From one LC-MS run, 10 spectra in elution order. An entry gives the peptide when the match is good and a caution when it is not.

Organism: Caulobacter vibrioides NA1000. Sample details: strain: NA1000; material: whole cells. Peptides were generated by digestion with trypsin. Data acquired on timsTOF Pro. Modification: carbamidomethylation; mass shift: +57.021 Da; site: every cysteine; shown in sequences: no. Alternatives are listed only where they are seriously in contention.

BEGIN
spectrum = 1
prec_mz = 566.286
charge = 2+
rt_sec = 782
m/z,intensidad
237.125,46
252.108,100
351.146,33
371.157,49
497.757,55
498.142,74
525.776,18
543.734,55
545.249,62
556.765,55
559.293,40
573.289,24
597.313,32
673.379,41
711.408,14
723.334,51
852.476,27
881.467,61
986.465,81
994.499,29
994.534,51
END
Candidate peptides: {"HNHALPEASR": "highly likely"}
Formula: C47H74N18O15
Matched intensity: 30%
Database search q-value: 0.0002
From protein: Urease accessory protein UreH-like transmembrane domain-containing protein (CCNA_00322, A0A0H3C6I5)
Order taken from the database: H3-L5, P6-R10
Identified fragments:
b2 252.108
y9^2+ 497.757
b3-18 371.157
y5 559.293
y9 994.499
b5 573.289

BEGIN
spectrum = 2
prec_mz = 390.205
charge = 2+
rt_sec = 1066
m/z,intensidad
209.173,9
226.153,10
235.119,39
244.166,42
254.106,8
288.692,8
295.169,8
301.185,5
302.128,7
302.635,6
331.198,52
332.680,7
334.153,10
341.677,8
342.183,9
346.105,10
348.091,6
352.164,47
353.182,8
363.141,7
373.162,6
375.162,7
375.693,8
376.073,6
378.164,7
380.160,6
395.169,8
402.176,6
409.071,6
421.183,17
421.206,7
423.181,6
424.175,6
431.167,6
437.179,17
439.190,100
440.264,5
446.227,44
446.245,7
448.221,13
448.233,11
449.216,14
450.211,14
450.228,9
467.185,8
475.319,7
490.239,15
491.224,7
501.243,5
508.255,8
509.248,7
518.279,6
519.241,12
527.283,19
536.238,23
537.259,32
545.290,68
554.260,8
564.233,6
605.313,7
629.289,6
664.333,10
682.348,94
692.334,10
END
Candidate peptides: {"[Gln->pyro-Glu]-QQAAGPKP": "more likely than not"}
Identified fragments:
b5 439.190
y2 244.166
b6 536.238
b5-18 421.183
y2-18 226.153
b7 664.333
b7^2+ 332.680

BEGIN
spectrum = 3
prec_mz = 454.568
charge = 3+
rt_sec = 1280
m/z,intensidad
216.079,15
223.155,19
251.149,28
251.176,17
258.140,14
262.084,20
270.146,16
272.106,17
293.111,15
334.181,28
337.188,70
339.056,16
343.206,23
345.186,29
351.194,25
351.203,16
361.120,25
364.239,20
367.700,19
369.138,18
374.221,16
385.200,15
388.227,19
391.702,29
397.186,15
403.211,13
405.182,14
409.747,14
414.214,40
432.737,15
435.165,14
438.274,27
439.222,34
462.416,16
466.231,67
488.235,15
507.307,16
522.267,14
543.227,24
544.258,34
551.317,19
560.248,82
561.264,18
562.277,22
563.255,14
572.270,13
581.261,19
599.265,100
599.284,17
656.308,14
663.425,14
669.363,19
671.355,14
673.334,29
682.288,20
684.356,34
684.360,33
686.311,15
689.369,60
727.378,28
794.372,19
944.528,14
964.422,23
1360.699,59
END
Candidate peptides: {"KCEAAIHLYEK": "highly likely"}
Formula: C60H96N16O18S
Matched intensity: 28%
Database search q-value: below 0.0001
From protein: MarR-family HTH transcriptional regulator / N-acyltransferase (CCNA_03989, A0A0H3J4B5)
Order taken from the database: K1-E3, H7-L8, Y9-K11
Identified fragments:
b5 560.248
y5 689.369
internal-HLY 414.214
y3 439.222
y5^2+ 345.186
b6 673.334
internal-CEA 361.120
b5-17 543.227
internal-IHL 364.239
b2-17 272.106
b10-18^2+ 599.284
b7-17^2+ 397.186
y2-18 258.140
y8 944.528
y5-18 671.355
b6-17 656.308

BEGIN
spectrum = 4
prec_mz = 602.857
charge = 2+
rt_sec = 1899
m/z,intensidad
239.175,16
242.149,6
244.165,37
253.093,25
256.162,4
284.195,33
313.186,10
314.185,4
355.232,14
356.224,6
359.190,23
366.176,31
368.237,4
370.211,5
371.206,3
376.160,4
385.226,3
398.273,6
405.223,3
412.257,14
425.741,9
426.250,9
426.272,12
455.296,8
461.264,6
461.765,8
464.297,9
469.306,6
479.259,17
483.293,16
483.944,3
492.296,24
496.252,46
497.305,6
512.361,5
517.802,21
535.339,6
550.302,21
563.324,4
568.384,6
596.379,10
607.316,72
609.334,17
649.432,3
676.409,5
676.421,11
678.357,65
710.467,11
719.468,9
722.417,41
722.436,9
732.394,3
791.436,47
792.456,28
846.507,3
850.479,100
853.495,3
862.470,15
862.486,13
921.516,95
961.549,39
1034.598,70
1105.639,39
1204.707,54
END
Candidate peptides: {"VALAGALIHDPK": "almost certain"}
Formula: C55H93N15O15
Matched intensity: 63%
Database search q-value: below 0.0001
From protein: ABC transporter ATP-binding protein (CCNA_00881, A0A0H3C816)
Order taken from the database: P11-K12
Identified fragments:
y8 850.479
y9 921.516
y10 1034.598
precursor 1204.707
y4 496.252
y6 722.417
y11 1105.639
b10 961.549
y2 244.165
b3 284.195
internal-IHD 366.176
internal-HD 253.093
y3 359.190
y10^2+ 517.802
internal-LIHD 479.259
y5 609.334
b6 483.293
b4 355.232
b5 412.257
internal-ALAG 313.186
b7 596.379
y8^2+ 425.741
a6 455.296
internal-LAG 242.149
y9^2+ 461.264
a7 568.384
b9 846.507

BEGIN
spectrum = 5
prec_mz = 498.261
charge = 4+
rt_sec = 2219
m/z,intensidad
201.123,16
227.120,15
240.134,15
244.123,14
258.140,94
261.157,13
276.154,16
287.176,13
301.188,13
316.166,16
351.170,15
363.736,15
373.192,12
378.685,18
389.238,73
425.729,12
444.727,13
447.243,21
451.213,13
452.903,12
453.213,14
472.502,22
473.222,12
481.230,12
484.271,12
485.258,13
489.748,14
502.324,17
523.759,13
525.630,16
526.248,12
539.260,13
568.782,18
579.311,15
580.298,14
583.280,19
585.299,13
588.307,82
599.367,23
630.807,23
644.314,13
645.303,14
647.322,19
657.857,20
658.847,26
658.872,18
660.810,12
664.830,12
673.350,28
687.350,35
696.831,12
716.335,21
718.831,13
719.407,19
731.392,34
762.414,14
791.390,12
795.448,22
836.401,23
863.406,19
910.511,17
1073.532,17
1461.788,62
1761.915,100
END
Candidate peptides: {"DLGDKFEDRPFAPIIEK": "almost certain"}
Formula: C91H140N22O28
Matched intensity: 36%
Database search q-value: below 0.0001
From protein: Multifunctional fatty acid oxidation complex subunit alpha FadJ (CCNA_00074, A0A0H3C4F3)
Order taken from the database: D1-L2, G3-D4, E7-F11, E16-K17
Identified fragments:
y15 1761.915
a3 258.140
y3 389.238
y12 1461.788
y12^2+ 731.392
y5 599.367
y13^2+ 795.448
y11^2+ 657.857
y4 502.324
y2 276.154
a2 201.123
internal-PFA 316.166
b11^2+ 660.810

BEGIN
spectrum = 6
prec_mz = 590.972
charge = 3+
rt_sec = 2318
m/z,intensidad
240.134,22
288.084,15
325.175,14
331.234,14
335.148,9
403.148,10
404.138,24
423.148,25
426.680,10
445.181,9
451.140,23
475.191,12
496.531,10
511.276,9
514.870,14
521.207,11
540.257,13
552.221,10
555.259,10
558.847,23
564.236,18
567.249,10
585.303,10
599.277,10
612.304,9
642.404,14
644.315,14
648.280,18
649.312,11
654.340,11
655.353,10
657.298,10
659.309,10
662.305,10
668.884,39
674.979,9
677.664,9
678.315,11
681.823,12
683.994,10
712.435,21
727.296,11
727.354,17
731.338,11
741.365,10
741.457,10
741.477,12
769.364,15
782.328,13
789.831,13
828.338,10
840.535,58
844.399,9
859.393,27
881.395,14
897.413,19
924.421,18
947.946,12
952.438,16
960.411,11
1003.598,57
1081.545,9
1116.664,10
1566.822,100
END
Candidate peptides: {"GFDDGYLYVVRPIEK": "almost certain"}
Formula: C83H123N19O24
Matched intensity: 32%
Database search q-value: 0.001
From protein: histidine kinase (ntrY, A0A0H3C8W0)
Order taken from the database: G1-F2, G5-Y6, R11-K15
Identified fragments:
y13 1566.822
y7 840.535
y8 1003.598
y11^2+ 668.884
y9^2+ 558.847
internal-DDG 288.084
y5 642.404
y9 1116.664
y6 741.457
precursor-17^3+ 585.303

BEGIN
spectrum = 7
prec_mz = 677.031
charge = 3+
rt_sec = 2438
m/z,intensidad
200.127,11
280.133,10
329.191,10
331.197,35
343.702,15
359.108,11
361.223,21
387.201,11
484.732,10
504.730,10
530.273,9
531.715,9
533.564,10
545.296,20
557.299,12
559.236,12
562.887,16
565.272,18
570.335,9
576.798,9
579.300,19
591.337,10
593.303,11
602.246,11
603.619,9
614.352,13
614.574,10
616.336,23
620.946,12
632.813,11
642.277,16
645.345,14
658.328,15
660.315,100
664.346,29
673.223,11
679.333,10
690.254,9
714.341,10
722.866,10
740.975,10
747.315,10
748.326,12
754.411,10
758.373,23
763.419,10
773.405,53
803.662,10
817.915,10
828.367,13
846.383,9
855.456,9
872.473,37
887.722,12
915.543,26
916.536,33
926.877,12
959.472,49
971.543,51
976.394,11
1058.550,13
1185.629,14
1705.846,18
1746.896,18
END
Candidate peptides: {"IVSTSQEVDVVVLDVDPSK": "almost certain"}
Formula: C88H149N21O33
Matched intensity: 38%
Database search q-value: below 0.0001
From protein: 30S ribosomal protein S1 (CCNA_03702, A0A0H3CCW5)
Order taken from the database: I1-Q6, E7-V8, V15-D16, P17-K19
Identified fragments:
y6 660.315
y7 773.405
y9 971.543
b9 959.472
y8 872.473
y3 331.197
b6 616.336
y5 545.296
y11 1185.629
b10 1058.550
y7^2+ 387.201
y8-17 855.456

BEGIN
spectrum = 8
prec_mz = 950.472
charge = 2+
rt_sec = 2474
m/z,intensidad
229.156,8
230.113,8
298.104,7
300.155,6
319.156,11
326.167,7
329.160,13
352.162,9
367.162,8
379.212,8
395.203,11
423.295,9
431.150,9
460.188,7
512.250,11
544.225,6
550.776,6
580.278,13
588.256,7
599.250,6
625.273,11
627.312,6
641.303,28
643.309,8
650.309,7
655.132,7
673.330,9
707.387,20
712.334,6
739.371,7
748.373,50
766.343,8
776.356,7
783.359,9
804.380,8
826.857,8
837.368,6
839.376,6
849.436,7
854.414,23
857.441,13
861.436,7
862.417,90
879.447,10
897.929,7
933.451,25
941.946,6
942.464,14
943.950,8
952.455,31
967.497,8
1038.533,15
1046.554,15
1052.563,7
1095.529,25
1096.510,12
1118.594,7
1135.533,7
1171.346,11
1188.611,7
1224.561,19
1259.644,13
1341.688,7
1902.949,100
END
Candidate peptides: {"WPLDEAAALANPANAYGR": "almost certain"}
Formula: C85H126N24O26
Matched intensity: 42%
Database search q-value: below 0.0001
From protein: tRNA N6-adenosine threonylcarbamoyltransferase (tsaD, Q9ABZ9)
Order taken from the database: P2-D4, P12-A13, N14-A15, Y16-R18
Identified fragments:
y8 862.417
y7 748.373
b5 641.303
y9 933.451
b8 854.414
y10 1046.554
b10 1038.533
y17^2+ 857.441
y5 580.278
y13 1259.644
y3 395.203
b4 512.250
b7 783.359
b9 967.497
b3-18 379.212
y12 1188.611
b11-17 1135.533
precursor-17^2+ 941.946
y11-17^2+ 550.776
b6 712.334

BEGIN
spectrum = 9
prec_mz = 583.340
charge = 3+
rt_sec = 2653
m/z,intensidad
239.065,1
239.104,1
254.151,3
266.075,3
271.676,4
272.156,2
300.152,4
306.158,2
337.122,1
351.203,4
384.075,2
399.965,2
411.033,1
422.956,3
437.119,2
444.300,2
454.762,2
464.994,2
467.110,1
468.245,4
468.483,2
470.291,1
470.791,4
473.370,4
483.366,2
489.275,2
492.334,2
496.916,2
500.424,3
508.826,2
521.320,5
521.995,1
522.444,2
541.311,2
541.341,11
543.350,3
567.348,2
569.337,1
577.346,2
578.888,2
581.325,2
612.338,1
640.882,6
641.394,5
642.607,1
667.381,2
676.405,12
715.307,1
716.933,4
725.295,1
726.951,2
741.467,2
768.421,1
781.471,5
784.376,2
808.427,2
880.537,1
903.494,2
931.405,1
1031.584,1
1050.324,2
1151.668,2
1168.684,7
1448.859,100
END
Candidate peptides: {"ADLPALLDRLEPVVAR": "almost certain"}
Formula: C78H134N22O23
Matched intensity: 59%
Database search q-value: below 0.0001
From protein: 5-methyltetrahydropteroyltriglutamate--homocysteine methyltransferase (metE, Q9AAW1)
Order taken from the database: A1-D2, L7-D8, R9-E11, V13-R16
Identified fragments:
y13 1448.859
y12^2+ 676.405
y5 541.341
y11^2+ 640.882
y14^3+ 521.320
y14^2+ 781.471
b3 300.152
b5 468.245
a3 272.156
precursor-18^3+ 577.346
b6 581.325
y4 444.300
y8^2+ 470.291

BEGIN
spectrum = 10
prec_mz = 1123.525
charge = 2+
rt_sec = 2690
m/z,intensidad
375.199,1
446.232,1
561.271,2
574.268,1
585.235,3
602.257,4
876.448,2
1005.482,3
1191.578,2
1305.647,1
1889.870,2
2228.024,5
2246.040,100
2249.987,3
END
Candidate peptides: {"GLGEMNPDQLWETTLDAEAR": "highly likely"}
Formula: C95H148N26O35S
Matched intensity: 93%
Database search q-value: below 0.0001
From protein: DNA gyrase subunit B (gyrB, B8GXQ0)
Order taken from the database: G1-E4, M5-N6, P7-L10, T13-L15, E18-R20
Identified fragments:
precursor 2246.040
b6 602.257
b6-17 585.235
y9 1005.482
y10 1191.578
y5 561.271
y8 876.448
y16 1889.870
y3 375.199
y4 446.232
a6 574.268